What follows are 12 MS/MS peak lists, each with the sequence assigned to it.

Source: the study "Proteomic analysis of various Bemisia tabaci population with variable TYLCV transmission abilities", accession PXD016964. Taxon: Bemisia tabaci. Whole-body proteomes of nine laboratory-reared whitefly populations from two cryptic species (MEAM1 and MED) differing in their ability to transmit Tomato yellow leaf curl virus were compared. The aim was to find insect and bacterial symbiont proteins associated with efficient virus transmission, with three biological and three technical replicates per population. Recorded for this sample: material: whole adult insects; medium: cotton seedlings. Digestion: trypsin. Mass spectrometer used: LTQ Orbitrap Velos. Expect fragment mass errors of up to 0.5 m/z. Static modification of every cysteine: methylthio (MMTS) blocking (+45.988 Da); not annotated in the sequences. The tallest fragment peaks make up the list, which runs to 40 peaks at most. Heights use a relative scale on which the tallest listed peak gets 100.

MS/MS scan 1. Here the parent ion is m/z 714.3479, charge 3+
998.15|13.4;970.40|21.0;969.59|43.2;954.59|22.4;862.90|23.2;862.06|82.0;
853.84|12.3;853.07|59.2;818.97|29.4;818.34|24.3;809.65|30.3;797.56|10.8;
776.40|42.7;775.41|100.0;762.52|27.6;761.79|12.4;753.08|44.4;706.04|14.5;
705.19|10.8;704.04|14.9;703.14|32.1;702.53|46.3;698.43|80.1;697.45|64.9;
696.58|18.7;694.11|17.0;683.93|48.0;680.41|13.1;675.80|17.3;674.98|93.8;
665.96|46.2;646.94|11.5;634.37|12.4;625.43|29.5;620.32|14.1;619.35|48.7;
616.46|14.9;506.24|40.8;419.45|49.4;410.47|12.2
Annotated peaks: y4 (419.45) | y5 +S (506.24) | y6 +I (619.35) | y8 +GV (775.41) | b12^2+ (634.37) | b13^2+ +V (683.93) | b15^2+ +GV (761.79) | b16^2+ +I (818.34) | b17^2+ +S (862.06) | b19^2+ +GQ (954.59) | b20^2+ +S (998.15) | b12-H2O^2+ (625.43) | y6 isotope (620.32) | y8 isotope (776.40)
Candidates:
1. FGHVFMSDTGTSVGVISGQSK | 0.90
Mass error: -1.9 ppm; Bonds covered: 7 of 20

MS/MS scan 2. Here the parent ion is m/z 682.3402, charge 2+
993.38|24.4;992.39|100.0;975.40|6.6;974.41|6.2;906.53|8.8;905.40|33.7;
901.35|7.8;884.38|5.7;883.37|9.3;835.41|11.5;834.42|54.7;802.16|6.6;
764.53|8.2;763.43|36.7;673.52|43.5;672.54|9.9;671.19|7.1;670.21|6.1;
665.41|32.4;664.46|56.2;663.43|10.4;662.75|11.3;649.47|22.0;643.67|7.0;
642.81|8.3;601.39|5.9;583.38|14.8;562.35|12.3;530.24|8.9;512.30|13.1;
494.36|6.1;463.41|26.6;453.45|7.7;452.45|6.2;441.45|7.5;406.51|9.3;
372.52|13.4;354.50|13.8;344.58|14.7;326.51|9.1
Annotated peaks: y4 (406.51) | y5 +G (463.41) | y6 +V (562.35) | y7 +S (649.47) | y8 +N (763.43) | y9 +A (834.42) | y10 +A (905.40) | y10^2+ (453.45) | y11 +S (992.39) | b7 (530.24) | b8 +A (601.39) | b10 +NS (802.16) | b11 +V (901.35) | y11-H2O (974.41) | y11-NH3 (975.40) | b6-H2O (441.45) | b7-H2O (512.30) | b8-H2O (583.38) | b11-H2O (883.37) | parent-H2O^2+ (673.52) | y8 isotope (764.53) | y9 isotope (835.41) | y10 isotope (906.53) | y11 isotope (993.38)
Candidates:
1. GGSGISAANSVGSATK | 0.90
Mass error: -5.9 ppm; Bonds covered: 8 of 15

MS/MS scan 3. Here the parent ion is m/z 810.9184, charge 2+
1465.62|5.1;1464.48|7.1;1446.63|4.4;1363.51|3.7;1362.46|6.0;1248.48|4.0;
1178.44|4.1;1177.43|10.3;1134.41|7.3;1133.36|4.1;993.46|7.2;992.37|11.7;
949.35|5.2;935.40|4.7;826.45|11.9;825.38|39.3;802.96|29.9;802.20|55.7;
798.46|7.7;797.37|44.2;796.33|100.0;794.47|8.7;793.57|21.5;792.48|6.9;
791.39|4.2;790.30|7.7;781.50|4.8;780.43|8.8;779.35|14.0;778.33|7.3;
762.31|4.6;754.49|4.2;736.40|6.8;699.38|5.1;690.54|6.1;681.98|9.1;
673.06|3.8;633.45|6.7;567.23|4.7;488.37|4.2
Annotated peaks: y5 (488.37) | y7 +PN (699.38) | y8 +P (796.33) | y13^2+ (633.45) | y14^2+ +N (690.54) | y15^2+ +Q (754.49) | b8 (825.38) | b15 (1446.63) | y8-H2O (778.33) | y8-NH3 (779.35) | y9-NH3 (935.40) | y10-NH3 (992.37) | y12-NH3 (1177.43) | y13-NH3 (1248.48) | parent-H2O^2+ (802.20) | y8-NH3 isotope (780.43) | y8 isotope (797.37) | b8 isotope (826.45) | y10-NH3 isotope (993.46) | y12-NH3 isotope (1178.44)
Candidates:
1. LQNAGQGRPPNAGQGR | 0.90
Mass error: -1.1 ppm; Bonds covered: 7 of 15

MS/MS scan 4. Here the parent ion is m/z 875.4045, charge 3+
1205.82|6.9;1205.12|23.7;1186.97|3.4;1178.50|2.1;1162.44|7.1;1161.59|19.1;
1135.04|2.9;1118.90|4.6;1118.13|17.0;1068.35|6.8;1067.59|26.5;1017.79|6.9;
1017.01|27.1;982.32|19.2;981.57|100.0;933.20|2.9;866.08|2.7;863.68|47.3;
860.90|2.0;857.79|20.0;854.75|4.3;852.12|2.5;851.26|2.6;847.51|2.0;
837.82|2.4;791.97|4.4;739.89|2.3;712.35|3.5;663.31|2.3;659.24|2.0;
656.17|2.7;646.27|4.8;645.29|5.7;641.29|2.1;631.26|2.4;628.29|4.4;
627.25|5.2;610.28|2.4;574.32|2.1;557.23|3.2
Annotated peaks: y17^2+ (933.20) | y18^2+ +P (981.57) | y19^2+ +A (1017.01) | y20^2+ +T (1067.59) | y21^2+ +T (1118.13) | y22^2+ +S (1161.59) | y23^2+ +S (1205.12) | b7 (663.31) | b9 +PS (847.51) | b6-H2O (574.32) | b7-H2O (645.29)
Candidates:
1. NTSSTTAPSMDDSDLSTGEPNQIKK | 0.90
Mass error: -0.1 ppm; Bonds covered: 8 of 24

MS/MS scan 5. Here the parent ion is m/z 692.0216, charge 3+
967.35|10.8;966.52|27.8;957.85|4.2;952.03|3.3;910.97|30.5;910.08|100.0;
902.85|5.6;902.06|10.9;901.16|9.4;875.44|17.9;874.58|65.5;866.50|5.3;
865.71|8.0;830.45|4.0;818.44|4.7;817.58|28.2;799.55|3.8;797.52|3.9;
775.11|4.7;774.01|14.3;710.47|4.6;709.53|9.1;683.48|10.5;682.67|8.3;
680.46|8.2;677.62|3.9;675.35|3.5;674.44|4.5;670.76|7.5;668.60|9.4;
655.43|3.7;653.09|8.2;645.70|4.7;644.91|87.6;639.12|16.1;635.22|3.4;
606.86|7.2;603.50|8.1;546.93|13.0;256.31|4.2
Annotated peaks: y6 (799.55) | y9^2+ +GHV (546.93) | y10^2+ +I (603.50) | y11^2+ +V (653.09) | y12^2+ +I (709.53) | y13^2+ +E (774.01) | y14^2+ +S (817.58) | y15^2+ +N (874.58) | y16^2+ +A (910.08) | y17^2+ +I (966.52) | y17^3+ (644.91) | y18^3+ +A (668.60) | b3 +AAI (256.31) | b17^2+ (902.06) | y15-H2O^2+ (865.71) | y16-H2O^2+ (901.16)
Candidates:
1. AAIANSEIVIGHVNEHM(ox)PR | 0.99
Mass error: +0.2 ppm; Bonds covered: 12 of 18

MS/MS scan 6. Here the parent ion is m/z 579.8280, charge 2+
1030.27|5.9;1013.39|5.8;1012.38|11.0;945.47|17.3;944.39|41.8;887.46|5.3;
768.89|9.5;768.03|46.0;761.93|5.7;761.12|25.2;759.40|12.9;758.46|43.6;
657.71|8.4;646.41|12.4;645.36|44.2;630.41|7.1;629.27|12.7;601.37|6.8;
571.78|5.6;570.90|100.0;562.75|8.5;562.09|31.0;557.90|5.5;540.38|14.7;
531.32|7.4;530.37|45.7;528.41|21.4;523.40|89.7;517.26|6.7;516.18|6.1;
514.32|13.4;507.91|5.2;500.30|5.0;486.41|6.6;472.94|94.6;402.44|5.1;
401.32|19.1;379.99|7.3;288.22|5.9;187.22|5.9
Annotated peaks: y4 (530.37) | y5 +D (645.36) | y6 +I (758.46) | y6^2+ (379.99) | y7 +E (887.46) | y8 +G (944.39) | y8^2+ (472.94) | y9^2+ +T (523.40) | b4 (401.32) | b5 +I (514.32) | b6 +D (629.27) | a2 (187.22) | a6 (601.37) | parent-H2O^2+ (570.90) | b4 isotope (402.44) | y4 isotope (531.32) | y5 isotope (646.41) | y6 isotope (759.40) | y8 isotope (945.47)
Candidates:
1. LTGEIDNLRK | 0.99
Mass error: +0.9 ppm; Bonds covered: 6 of 9

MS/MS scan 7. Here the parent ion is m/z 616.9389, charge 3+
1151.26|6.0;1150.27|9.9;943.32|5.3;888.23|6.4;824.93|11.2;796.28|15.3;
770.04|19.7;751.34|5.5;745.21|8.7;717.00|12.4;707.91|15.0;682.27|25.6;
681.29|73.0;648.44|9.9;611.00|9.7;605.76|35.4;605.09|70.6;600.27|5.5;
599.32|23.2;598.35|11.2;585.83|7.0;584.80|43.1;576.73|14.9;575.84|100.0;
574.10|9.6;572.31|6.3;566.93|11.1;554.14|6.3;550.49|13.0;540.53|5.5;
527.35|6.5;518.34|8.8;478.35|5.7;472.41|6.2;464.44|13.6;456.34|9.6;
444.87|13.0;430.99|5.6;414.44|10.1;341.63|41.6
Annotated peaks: y4 (456.34) | y6 +PQ (681.29) | y6^2+ (341.63) | y7 +D (796.28) | y8 +F (943.32) | y9^2+ +H (540.53) | y11^2+ +TN (648.44) | y14^2+ +SEH (824.93) | y14^3+ (550.49) | y15^3+ +A (574.10) | b5 (554.14) | b9^2+ (527.35) | b10^2+ +D (584.80) | y12-H2O^2+ (707.91) | b7-H2O (751.34) | b8-H2O (888.23) | b8-H2O^2+ (444.87) | b9-H2O^2+ (518.34) | b10-H2O^2+ (575.84) | y12^2+ or b13-H2O^2+ (717.00) | parent-H2O^3+ (611.00) | y6 isotope (682.27)
Candidates:
1. EASEHTNHFDPQGHSR | 0.99
Mass error: +0.7 ppm; Bonds covered: 8 of 15

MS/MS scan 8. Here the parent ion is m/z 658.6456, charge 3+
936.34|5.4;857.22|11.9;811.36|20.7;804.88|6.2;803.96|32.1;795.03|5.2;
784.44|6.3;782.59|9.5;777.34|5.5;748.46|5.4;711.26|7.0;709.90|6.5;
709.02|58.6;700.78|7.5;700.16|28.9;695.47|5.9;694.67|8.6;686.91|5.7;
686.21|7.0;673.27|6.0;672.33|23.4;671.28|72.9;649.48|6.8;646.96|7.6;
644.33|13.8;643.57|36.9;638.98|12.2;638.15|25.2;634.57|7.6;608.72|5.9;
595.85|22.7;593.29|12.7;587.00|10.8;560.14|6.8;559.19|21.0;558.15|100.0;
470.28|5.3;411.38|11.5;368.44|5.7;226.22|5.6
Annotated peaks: y3 +SCR (411.38) | y4 +F (558.15) | y5 +I (671.28) | y6 +L (784.44) | y14^2+ (803.96) | b5 (593.29) | b7 +PS (777.34) | b11^2+ (595.85) | b13^2+ +LI (709.02) | b14^2+ +F (782.59) | y14-H2O^2+ (795.03) | b11-H2O^2+ (587.00) | y4 isotope (559.19)
Candidates:
1. YGFPKPSPDSNLIFSCR | 0.90
Mass error: -1.3 ppm; Bonds covered: 7 of 16

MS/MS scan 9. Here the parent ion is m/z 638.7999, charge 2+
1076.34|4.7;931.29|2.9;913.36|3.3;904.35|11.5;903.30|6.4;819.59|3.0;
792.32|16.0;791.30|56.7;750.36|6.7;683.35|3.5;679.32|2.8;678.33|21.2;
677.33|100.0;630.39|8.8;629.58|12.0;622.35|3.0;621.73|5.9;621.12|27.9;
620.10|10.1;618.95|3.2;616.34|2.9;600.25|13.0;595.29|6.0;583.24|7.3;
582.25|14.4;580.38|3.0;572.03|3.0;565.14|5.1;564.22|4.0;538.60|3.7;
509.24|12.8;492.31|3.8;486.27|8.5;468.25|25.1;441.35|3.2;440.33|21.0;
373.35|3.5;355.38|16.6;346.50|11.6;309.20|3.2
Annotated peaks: y4 (509.24) | y5 +A (580.38) | y6 +P (677.33) | y7 +N (791.30) | y8 +I (904.35) | y10 +GD (1076.34) | b5 (486.27) | b6 +N (600.25) | b9 +PAY (931.29) | y4-NH3 (492.31) | b5-H2O (468.25) | b6-H2O (582.25) | b8-H2O (750.36) | b9-H2O (913.36) | parent-H2O^2+ (629.58) | y6 isotope (678.33) | y7 isotope (792.32)
Candidates:
1. EAGDINPAYNGR | 0.99
Mass error: +0.7 ppm; Bonds covered: 7 of 11

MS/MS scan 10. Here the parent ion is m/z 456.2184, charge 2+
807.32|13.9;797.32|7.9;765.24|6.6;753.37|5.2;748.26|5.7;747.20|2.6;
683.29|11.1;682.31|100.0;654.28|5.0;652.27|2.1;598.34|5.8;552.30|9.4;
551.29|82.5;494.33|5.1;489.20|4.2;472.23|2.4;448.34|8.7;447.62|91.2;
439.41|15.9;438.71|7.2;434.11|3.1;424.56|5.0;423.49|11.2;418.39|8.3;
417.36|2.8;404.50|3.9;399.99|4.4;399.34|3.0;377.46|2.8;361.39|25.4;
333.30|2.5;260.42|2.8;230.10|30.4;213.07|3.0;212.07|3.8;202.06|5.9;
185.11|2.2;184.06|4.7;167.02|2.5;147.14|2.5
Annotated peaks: y1 +K (147.14) | y3 +YI (423.49) | y4 +A (494.33) | y5 +G (551.29) | y6 +M (682.31) | y7 +D (797.32) | y7^2+ (399.34) | b2 +ND (230.10) | b3 +M (361.39) | b4 +G (418.39) | b5 +A (489.20) | b6 +Y (652.27) | b7 +I (765.24) | b2-H2O (212.07) | b5-NH3 (472.23) | b7-H2O (747.20) | b7-NH3 (748.26) | a2 (202.06) | parent-H2O^2+ (447.62) | y5 isotope (552.30) | y6 isotope (683.29)
Candidates:
1. NDMGAYIK | 0.99
Mass error: +0.4 ppm; Bonds covered: 7 of 7

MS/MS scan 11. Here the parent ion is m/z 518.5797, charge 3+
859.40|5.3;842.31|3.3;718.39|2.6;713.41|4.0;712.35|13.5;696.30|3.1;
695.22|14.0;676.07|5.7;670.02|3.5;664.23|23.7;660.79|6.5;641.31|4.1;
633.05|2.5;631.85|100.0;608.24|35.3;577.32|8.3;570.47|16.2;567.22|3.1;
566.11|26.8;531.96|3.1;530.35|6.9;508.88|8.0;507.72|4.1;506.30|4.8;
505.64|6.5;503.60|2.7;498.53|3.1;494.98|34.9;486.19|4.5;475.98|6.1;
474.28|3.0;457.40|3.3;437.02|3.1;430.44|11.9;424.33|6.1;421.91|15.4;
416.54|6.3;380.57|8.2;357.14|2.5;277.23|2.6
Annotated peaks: y6 (566.11) | y7 +E (695.22) | y8 +F (842.31) | y9^2+ +A (457.40) | b5 (641.31) | b6 +A (712.35) | b7 +F (859.40) | b7^2+ (430.44) | b8^2+ +E (494.98) | y8^2+ or b7-NH3^2+ (421.91) | y6 isotope (567.22) | y7 isotope (696.30) | b6 isotope (713.41)
Candidates:
1. NHLLYAFEAACAGK | 0.99
Mass error: +0.4 ppm; Bonds covered: 4 of 13

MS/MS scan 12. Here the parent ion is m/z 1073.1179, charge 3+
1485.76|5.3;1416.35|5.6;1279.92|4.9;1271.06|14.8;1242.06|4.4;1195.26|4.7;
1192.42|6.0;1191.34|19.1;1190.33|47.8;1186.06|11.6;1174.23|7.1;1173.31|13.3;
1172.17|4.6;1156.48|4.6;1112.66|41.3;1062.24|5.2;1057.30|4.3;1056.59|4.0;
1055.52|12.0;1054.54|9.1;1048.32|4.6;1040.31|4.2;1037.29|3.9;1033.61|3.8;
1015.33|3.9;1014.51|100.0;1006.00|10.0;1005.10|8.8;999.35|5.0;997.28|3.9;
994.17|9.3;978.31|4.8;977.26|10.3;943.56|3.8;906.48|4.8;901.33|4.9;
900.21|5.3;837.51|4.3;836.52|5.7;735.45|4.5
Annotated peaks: y9 (999.35) | y17^2+ (1014.51) | y19^2+ +PV (1112.66) | y20^2+ +F (1186.06) | b8 (994.17) | b10 +PV (1190.33) | b12 +PE (1416.35) | b20^2+ (1242.06) | b8-NH3 (977.26) | b10-NH3 (1173.31) | b8-NH3 isotope (978.31) | b10-NH3 isotope (1174.23)
Candidates:
1. MGNWENDFPVPEEWDNEEYTGSLTETK | 0.90
Mass error: -5.8 ppm; Bonds covered: 6 of 26